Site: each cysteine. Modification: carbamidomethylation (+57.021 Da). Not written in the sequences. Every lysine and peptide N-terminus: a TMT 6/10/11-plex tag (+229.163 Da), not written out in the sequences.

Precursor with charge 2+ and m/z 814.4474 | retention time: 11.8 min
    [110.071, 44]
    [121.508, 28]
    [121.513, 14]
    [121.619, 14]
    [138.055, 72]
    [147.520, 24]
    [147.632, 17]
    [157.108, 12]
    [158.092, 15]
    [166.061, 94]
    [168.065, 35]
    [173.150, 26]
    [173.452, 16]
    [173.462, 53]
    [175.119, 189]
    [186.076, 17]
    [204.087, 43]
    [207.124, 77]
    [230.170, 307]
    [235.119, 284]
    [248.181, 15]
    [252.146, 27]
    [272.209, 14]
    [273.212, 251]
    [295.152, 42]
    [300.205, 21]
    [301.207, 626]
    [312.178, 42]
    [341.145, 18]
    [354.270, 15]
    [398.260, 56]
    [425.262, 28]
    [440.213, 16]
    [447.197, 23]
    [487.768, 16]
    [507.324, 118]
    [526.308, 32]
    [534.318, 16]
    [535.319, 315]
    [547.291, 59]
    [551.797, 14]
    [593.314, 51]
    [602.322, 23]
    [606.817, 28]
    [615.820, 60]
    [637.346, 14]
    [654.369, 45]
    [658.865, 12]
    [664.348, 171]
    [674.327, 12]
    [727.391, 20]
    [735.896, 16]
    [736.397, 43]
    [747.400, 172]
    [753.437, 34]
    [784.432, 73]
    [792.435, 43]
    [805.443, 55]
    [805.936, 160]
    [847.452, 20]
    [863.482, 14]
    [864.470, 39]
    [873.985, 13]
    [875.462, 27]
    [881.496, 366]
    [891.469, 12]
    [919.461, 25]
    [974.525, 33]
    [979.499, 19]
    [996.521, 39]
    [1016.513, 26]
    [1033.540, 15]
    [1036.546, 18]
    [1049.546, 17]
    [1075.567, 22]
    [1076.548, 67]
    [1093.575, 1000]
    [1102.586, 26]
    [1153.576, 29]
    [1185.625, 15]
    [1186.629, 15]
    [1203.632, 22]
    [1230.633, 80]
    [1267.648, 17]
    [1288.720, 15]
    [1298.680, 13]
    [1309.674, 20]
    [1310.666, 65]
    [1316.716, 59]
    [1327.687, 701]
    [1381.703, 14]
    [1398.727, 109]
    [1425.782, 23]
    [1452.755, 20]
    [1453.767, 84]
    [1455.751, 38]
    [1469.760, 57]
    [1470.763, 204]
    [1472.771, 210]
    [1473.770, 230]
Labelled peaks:
175.119  y1
312.178  y2
425.262  y3
526.308  y4
654.369  y5
753.437  y6
881.496  y7
996.521  y8
1093.575  y9
547.291  y9^2
1230.633  y10
615.820  y10^2
1327.687  y11
664.348  y11^2
301.207  b1
398.260  b2
535.319  b3
747.400  b5
875.462  b6
974.525  b7
487.768  b7^2
1102.586  b8
551.797  b8^2
1203.632  b9
602.322  b9^2
1316.716  b10
658.865  b10^2
1453.767  b11
727.391  b11^2
157.108  y1-H2O
158.092  y1-NH3
295.152  y2-NH3
637.346  y5-NH3
863.482  y7-H2O
864.470  y7-NH3
979.499  y8-NH3
1075.567  y9-H2O
1076.548  y9-NH3
606.817  y10-H2O^2
1309.674  y11-H2O
1310.666  y11-NH3
1185.625  b9-H2O
593.314  b9-H2O^2
273.212  a1
507.324  a3
1288.720  a10
1425.782  a11
805.443  precursor-H2O^2
805.936  precursor-NH3^2
207.124  PH-CO internal
235.119  PH internal
341.145  PDQ internal
440.213  PDQV internal
447.197  PHPD internal
674.327  PHPDQV internal
110.071  Imm-H
230.170  cleaved tag
1186.629  b9-H2O+i
Candidates:
- APHPDQVQTLHR 99%
PTMs: only the fixed ones; Elemental formula: C68[13C]4H115N22[15N]O20; Share of listed intensity explained: 77%; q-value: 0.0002; Source protein: Leucine-rich repeat-containing protein 37B (LRRC37B, Q96QE4); Residues: 472-483; Species: Homo sapiens

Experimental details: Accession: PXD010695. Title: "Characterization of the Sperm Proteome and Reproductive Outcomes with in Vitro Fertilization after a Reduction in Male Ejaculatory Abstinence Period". Sampled organism(s): Homo sapiens. The digestion used trypsin. Fragmentation: HCD; instrument: Orbitrap Fusion.